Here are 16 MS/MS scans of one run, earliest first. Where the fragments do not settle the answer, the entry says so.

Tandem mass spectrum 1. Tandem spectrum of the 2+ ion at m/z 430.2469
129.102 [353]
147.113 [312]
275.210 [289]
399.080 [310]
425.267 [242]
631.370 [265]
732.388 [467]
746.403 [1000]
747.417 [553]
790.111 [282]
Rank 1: IDDQLKK (probable, 90%)
Formula: C37H66N10O13
Matched intensity: 54%
Backbone bonds with an ion: 4 of 6
From protein: Trimethylamine methyltransferase (CPZ25_018055, A0A4V1GMF8)
Protein's organism: Eubacterium maltosivorans
Ion assignments:
| m/z | ion |
|---|---|
| 746.403 | y6 |
| 129.102 | y1-H2O |
| 147.113 | y1 |
| 275.210 | y2 |
| 631.370 | y5 |

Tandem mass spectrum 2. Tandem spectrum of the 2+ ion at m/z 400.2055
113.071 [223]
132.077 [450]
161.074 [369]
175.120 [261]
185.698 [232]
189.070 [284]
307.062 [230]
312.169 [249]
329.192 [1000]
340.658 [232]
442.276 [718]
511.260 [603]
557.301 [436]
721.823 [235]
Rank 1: NQDLPGR (probable, 90%)
Formula: C32H54N12O12
Matched intensity: 48%
Backbone bonds with an ion: 4 of 6
From protein: Precorrin-6y C5,15-methyltransferase (Decarboxylating) subunit CbiE (cbiE, A0A4P9CDD9)
Protein's organism: Eubacterium maltosivorans
Ion assignments:
| m/z | ion |
|---|---|
| 329.192 | y3 |
| 442.276 | y4 |
| 557.301 | y5 |
| 175.120 | y1 |
| 312.169 | y3-NH3 |

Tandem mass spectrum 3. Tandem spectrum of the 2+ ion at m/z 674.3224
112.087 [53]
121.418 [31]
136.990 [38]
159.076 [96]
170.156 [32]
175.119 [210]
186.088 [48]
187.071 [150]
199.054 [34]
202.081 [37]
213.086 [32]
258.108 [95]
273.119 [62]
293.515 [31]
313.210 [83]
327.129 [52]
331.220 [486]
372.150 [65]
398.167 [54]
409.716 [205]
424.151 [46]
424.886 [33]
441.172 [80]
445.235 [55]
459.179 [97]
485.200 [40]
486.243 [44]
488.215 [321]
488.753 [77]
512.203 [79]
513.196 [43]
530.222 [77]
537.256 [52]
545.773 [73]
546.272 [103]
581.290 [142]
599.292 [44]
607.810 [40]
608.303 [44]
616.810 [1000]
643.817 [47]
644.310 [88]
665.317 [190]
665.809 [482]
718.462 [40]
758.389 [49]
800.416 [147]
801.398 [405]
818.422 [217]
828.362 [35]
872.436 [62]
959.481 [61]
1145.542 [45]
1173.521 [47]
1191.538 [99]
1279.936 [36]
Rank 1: DAANSAPAFGDRR (confident, 99%)
Formula: C55H86N20O20
Matched intensity: 83%
Backbone bonds with an ion: 8 of 12
From protein: Delta-aminolevulinic acid dehydratase (CPZ25_016795, A0A4P9CDF0)
Protein's organism: Eubacterium maltosivorans
Ion assignments:
| m/z | ion |
|---|---|
| 616.810 | y12++ |
| 331.220 | y2 |
| 665.809 | precursor-NH3++ |
| 801.398 | y7-NH3 |
| 488.215 | internal-PAFGD |
| 818.422 | y7 |
| 175.119 | y1 |
| 409.716 | y7++ |
| 665.317 | precursor-H2O++ |
| 187.071 | b2 |
| 800.416 | y7-H2O |
| 581.290 | y11++ |
| 459.179 | b5 |
| 159.076 | a2 |
| 258.108 | b3 |
| 644.310 | internal-PAFGDR |
| 313.210 | y2-H2O |
| 441.172 | b5-H2O |
| 488.753 | y9++ |
| 530.222 | b6 |
| 545.773 | y10++ |
| 372.150 | b4 |
| 273.119 | internal-ANS |
| 872.436 | y8-NH3 |
| 445.235 | y8++ |
| 112.087 | imm R-NH3 |
| 537.256 | y10-NH3++ |
| 186.088 | internal-AN |
| 1173.521 | b12 |
| 486.243 | y4-NH3 |
| 513.196 | b6-NH3 |
| 607.810 | y12-H2O++ |
| 202.081 | internal-NS |

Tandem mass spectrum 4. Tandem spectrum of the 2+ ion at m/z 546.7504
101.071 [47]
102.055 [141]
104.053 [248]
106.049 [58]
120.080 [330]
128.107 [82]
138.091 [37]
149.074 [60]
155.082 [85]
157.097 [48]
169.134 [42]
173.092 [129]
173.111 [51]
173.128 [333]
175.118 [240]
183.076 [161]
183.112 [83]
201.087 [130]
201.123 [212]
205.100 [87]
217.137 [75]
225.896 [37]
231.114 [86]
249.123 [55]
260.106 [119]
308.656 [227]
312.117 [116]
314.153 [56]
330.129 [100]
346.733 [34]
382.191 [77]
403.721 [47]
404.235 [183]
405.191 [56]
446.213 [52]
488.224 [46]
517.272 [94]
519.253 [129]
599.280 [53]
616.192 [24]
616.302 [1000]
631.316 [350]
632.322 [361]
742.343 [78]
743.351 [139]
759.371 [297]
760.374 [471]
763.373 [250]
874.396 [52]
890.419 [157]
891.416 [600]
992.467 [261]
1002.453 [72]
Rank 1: MAMQNLNDR (probable, 95%)
Formula: C42H73N15O15S2
Matched intensity: 18%
Backbone bonds with an ion: 5 of 8
Ion assignments:
| m/z | ion |
|---|---|
| 631.316 | y5 |
| 759.371 | y6 |
| 104.053 | imm M |
| 175.118 | y1 |
| 890.419 | y7 |
| 517.272 | y4 |
| 742.343 | y6-NH3 |
| 101.071 | imm Q |

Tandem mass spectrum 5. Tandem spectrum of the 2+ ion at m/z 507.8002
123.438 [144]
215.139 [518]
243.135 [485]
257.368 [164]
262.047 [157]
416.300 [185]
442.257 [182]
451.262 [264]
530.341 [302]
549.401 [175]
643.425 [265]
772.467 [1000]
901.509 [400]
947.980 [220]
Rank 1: LEEINLRK (confident, 99%)
Formula: C44H79N13O14
Matched intensity: 81%
Backbone bonds with an ion: 5 of 7
From protein: (2Fe-2S) ferredoxin domain-containing protein (CPZ25_017165, A0A4P9CBI5)
Protein's organism: Eubacterium maltosivorans
Ion assignments:
| m/z | ion |
|---|---|
| 772.467 | y6 |
| 215.139 | a2 |
| 243.135 | b2 |
| 901.509 | y7 |
| 530.341 | y4 |
| 643.425 | y5 |
| 451.262 | y7++ |
| 416.300 | y3 |
| 442.257 | y7-H2O++ |

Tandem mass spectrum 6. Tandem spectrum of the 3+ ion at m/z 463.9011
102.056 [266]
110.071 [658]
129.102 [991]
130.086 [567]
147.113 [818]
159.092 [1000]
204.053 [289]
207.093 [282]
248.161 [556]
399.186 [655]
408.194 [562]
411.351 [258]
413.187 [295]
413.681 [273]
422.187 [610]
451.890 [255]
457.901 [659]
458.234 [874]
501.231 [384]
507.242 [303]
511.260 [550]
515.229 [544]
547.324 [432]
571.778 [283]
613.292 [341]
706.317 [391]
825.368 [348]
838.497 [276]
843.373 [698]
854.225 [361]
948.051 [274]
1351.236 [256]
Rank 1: EYRQEHWLTK (confident, 99%)
Formula: C63H92N18O18
Matched intensity: 69%
Backbone bonds with an ion: 5 of 9
From protein: Trimethylamine methyltransferase (CPZ25_013865, A0A4P9C9U6)
Protein's organism: Eubacterium maltosivorans
Ion assignments:
| m/z | ion |
|---|---|
| 159.092 | imm W |
| 129.102 | y1-H2O |
| 458.234 | precursor-H2O+++ isotope |
| 147.113 | y1 |
| 843.373 | b6 |
| 457.901 | precursor-H2O+++ |
| 110.071 | imm H |
| 422.187 | b6++ |
| 130.086 | y1-NH3 |
| 248.161 | y2 |
| 515.229 | b7++ |
| 547.324 | y4 |
| 706.317 | b5 |
| 825.368 | b6-H2O |
| 613.292 | b9-H2O++ |
| 413.187 | b6-H2O++ |
| 571.778 | b8++ |
| 413.681 | b6-NH3++ |
| 102.056 | a1 |

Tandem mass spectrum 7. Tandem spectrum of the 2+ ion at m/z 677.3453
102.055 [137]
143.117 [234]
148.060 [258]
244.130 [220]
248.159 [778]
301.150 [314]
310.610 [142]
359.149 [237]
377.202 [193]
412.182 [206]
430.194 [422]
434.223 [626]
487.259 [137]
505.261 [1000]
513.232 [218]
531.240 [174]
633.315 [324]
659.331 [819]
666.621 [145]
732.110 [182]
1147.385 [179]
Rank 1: not identified

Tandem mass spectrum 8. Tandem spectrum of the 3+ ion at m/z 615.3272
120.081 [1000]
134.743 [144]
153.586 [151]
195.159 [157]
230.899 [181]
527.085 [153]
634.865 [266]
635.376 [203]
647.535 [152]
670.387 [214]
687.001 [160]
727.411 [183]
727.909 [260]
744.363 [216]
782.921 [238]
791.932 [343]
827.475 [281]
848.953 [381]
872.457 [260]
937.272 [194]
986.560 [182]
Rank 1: FDQNAAVLIKDDKNPR (probable, 90%)
Formula: C80H130N24O26
Matched intensity: 57%
Backbone bonds with an ion: 6 of 15
From protein: Large ribosomal subunit protein uL14 (rplN, A0A4P9C879)
Protein's organism: Eubacterium maltosivorans
Ion assignments:
| m/z | ion |
|---|---|
| 120.081 | imm F |
| 848.953 | y15++ |
| 634.865 | y11++ |
| 727.909 | y13++ isotope |
| 872.457 | y7 |
| 782.921 | y14-NH3++ |
| 744.363 | y6 |
| 670.387 | y12++ |
| 727.411 | y13++ |

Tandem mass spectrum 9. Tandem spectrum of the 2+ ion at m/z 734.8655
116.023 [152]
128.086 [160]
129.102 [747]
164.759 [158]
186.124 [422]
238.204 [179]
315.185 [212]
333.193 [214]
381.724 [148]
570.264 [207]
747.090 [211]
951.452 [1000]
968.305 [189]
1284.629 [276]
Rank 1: GKFNAPGNIMYEK (probable, 90%)
Formula: C66H101N17O19S
Matched intensity: 66%
Backbone bonds with an ion: 4 of 12
From protein: FAD/NAD(P)-binding oxidoreductase (CPZ25_007855, A0A4P9C7A4)
Protein's organism: Eubacterium maltosivorans
Ion assignments:
| m/z | ion |
|---|---|
| 951.452 | y8 |
| 129.102 | y1-H2O |
| 186.124 | b2 |
| 333.193 | b3 |
| 315.185 | b3-H2O |
| 570.264 | y4 |

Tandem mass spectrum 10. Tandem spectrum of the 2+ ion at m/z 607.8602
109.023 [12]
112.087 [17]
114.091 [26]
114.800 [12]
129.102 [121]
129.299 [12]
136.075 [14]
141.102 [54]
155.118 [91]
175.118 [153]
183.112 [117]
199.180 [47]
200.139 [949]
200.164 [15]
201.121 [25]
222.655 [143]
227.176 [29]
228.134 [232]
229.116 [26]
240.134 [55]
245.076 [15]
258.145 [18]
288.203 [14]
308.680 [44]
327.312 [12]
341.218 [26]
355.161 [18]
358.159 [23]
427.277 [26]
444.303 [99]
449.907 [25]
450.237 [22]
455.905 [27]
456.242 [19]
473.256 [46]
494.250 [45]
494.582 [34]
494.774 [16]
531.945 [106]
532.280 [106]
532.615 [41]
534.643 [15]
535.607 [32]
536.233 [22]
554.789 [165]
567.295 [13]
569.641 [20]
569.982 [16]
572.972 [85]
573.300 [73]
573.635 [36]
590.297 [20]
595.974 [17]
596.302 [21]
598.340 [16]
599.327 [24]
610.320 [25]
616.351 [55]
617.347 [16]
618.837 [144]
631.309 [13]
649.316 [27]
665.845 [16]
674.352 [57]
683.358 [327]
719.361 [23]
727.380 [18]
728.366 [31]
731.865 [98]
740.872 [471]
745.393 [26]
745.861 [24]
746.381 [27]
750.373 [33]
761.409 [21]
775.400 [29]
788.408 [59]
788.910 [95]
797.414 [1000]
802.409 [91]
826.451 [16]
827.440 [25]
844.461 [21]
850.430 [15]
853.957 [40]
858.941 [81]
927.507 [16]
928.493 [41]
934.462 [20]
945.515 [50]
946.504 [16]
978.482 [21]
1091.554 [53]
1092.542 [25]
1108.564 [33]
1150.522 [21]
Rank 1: unassigned
Several fragments fit a peptide of similar m/z: NILDEKYTVEGDLRR, charge 3, m/z 607.65; its peaks: y1 175.118, b2 228.134, b3 341.218, y3 444.303, b4 456.242, y5 616.351, y6 745.393, y7 844.461, y8 945.515

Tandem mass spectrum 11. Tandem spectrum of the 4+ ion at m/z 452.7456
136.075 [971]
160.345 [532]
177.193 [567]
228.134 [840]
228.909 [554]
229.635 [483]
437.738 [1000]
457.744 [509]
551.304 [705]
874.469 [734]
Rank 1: not identified

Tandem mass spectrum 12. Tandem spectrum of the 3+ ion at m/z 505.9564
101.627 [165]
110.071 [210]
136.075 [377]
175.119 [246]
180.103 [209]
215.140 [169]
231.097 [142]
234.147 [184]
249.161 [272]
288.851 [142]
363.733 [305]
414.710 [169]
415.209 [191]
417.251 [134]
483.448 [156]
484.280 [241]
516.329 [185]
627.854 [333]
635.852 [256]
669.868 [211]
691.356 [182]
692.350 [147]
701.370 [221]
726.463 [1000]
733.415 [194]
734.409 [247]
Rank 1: IETEFGIPIVNKR (probable, 90%)
Formula: C69H114N18O20
Matched intensity: 32%
Backbone bonds with an ion: 4 of 12
From protein: UPF0210 protein CPZ25_004970 (CPZ25_004970, A0A2A5T9U1)
Protein's organism: Eubacterium maltosivorans
Ion assignments:
| m/z | ion |
|---|---|
| 726.463 | y6 |
| 363.733 | y6++ |
| 175.119 | y1 |
| 516.329 | y4 |
| 215.140 | a2 |
| 417.251 | y3 |

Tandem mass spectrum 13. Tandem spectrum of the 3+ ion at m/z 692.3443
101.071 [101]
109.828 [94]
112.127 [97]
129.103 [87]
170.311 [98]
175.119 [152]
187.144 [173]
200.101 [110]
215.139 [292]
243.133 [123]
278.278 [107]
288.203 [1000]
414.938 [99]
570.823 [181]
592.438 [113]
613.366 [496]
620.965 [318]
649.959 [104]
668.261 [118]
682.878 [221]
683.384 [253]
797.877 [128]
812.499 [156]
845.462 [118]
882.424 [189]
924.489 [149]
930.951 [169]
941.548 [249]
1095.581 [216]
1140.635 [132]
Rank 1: TIPGINDEDIYHQYQLR (probable, 85%)
Formula: C92H139N25O30
Matched intensity: 41%
Backbone bonds with an ion: 4 of 16
From protein: DegT/DnrJ/EryC1/StrS family aminotransferase (CPZ25_005860, A0A4P9C8B2)
Protein's organism: Eubacterium maltosivorans
Ion assignments:
| m/z | ion |
|---|---|
| 288.203 | y2 |
| 620.965 | y15+++ |
| 215.139 | b2 |
| 882.424 | y14++ |
| 187.144 | a2 |
| 930.951 | y15++ |
| 175.119 | y1 |
| 101.071 | imm Q |

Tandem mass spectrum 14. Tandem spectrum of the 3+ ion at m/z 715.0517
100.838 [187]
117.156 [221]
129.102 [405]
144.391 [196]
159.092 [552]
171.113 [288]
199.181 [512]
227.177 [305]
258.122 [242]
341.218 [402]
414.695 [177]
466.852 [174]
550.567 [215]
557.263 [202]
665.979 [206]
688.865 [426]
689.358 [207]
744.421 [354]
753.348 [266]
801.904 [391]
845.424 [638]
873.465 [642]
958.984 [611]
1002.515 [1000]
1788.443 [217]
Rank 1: LINISPEPVKIADETYGQR (probable, 90%)
Formula: C95H155N25O31
Matched intensity: 39%
Backbone bonds with an ion: 6 of 18
From protein: Transglutaminase (CPZ25_007980, A0A4P9C6Z5)
Protein's organism: Eubacterium maltosivorans
Ion assignments:
| m/z | ion |
|---|---|
| 845.424 | y15++ |
| 958.984 | y17++ |
| 199.181 | a2 |
| 688.865 | y12++ |
| 341.218 | b3 |
| 801.904 | y14++ |
| 227.177 | b2 |
| 753.348 | y6 |

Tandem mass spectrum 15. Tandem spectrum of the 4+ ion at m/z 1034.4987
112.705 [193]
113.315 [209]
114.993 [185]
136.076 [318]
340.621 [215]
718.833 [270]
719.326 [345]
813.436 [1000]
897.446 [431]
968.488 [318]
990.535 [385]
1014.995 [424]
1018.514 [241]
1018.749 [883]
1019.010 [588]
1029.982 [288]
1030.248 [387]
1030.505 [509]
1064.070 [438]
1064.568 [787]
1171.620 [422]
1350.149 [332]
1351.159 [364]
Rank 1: EILRPVNRFEGNSIPVSAFVDNEDGTYM[+15.9949]AGSSAYEKR (possible, 60%)
Ion assignments:
| m/z | ion |
|---|---|
| 813.436 | b14++ |
| 1064.568 | b19++ isotope |
| 1030.505 | precursor-NH3++++ isotope |
| 1064.070 | b19++ |
| 897.446 | y8 |
| 1030.248 | precursor-NH3++++ |
| 990.535 | b18++ |
| 719.326 | y19+++ |
| 1350.149 | b24++ |
| 136.076 | imm Y |
| 968.488 | y9 |
| 1029.982 | precursor-H2O++++ |
| 718.833 | y13++ |

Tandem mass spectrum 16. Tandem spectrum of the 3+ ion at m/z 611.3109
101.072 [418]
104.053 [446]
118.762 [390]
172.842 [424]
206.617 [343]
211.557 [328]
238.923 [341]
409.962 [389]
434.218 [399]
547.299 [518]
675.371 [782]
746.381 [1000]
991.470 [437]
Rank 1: AGTIQQIEGGMAQLQMR (probable, 90%)
Formula: C75H130N24O25S2
Matched intensity: 48%
Backbone bonds with an ion: 4 of 16
From protein: Type I-B CRISPR-associated protein Cas5 (cas5b, A0A4P9CC19)
Protein's organism: Eubacterium maltosivorans
Ion assignments:
| m/z | ion |
|---|---|
| 675.371 | y5 |
| 547.299 | y4 |
| 104.053 | imm M |
| 991.470 | y9 |
| 101.072 | a2 |
| 434.218 | y3 |

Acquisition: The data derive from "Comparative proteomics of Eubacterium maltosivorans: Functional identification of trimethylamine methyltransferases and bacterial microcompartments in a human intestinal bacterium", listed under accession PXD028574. Sample species: Eubacterium maltosivorans. Cell pellets were sonicated, reduced (DTT), denatured (urea), alkylated (acrylamide), cleaned up by PAC on speedbeads, trypsin-digested overnight; peptides analysed by nanoLC-MS/MS on an Orbitrap Exploris 480. Experimental condition: material: cells; medium: basal medium with 2.5 g/L peptone and 2.5 g/L yeast extract; treatment: betaine; dose: 20 mM; time: late exponential phase. The digestion used trypsin. Fragmentation: HCD; instrument: Orbitrap Exploris 480.